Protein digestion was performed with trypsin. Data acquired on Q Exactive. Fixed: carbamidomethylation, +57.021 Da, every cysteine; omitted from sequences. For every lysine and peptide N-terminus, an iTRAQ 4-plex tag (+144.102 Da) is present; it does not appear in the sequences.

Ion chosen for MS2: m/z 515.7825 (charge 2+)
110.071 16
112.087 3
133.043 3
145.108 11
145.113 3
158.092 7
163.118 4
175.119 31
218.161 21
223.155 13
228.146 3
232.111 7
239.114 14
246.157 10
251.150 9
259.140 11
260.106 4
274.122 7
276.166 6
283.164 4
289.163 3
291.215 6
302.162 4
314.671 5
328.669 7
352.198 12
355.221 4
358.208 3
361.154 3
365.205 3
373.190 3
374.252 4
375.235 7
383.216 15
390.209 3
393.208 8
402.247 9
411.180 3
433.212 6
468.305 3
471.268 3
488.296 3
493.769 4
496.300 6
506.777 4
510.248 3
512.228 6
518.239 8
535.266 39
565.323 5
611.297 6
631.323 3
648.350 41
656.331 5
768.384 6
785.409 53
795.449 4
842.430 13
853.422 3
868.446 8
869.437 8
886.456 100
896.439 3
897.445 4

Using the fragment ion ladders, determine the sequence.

Since the precursor at m/z 515.7825 has charge 2+, its neutral mass is 1029.550 Da.

y ladder as read from the C-terminus, with water plus a proton (19.018) as the base:
y1 175.119: +156.101 = R
y2 276.166: +101.047 = T
y3 375.235: +99.069 = V
y4 535.266: +160.031 = C(+57.02)
y5 648.350: +113.084 = L/I
y6 785.409: +137.059 = H
Whole peptide (MH+) minus the last y ion: 245.15 = T with the terminal +144.10

Stepping through the b ions from the N-terminus, beginning from a proton (1.007):
b1 246.157: +245.150 = T with the terminal +144.10
b2 383.216: +137.059 = H
b3 496.300: +113.084 = L/I
b4 656.331: +160.031 = C(+57.02)
Interval from the last b ion to the full peptide (MH+ less H2O): 356.22 = residues left unassigned

Assigned peptide THICVTR, theoretical mass 1029.551 Da. The steps do not tell L from I, so the letters chosen there are not shown by the ladders.

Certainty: 99%
Peak identities:
* 110.07 = Imm-H
* 112.09 = Imm-R-NH3
* 133.04 = Imm-C(cam)
* 145.11 = tag ion
* 158.09 = y1-NH3
* 175.12 = y1
* 218.16 = a1
* 223.16 = int(HI-CO)
* 232.11 = int(CV-CO)
* 246.16 = b1
* 251.15 = int(HI)
* 259.14 = y2-NH3
* 260.11 = int(CV)
* 274.12 = int(IC)
* 276.17 = y2
* 328.67 = b4 2+
* 355.22 = a2
* 358.21 = y3-NH3
* 361.15 = int(CVT)
* 365.21 = b2-H2O
* 373.19 = int(ICV)
* 375.24 = y3
* 383.22 = b2
* 393.21 = y6 2+
* 411.18 = int(HIC)
* 468.31 = a3
* 496.30 = b3
* 506.78 = p-H2O 2+
* 510.25 = int(HICV)
* 518.24 = y4-NH3
* 535.27 = y4
* 631.32 = y5-NH3
* 648.35 = y5
* 656.33 = b4
* 768.38 = y6-NH3
* 785.41 = y6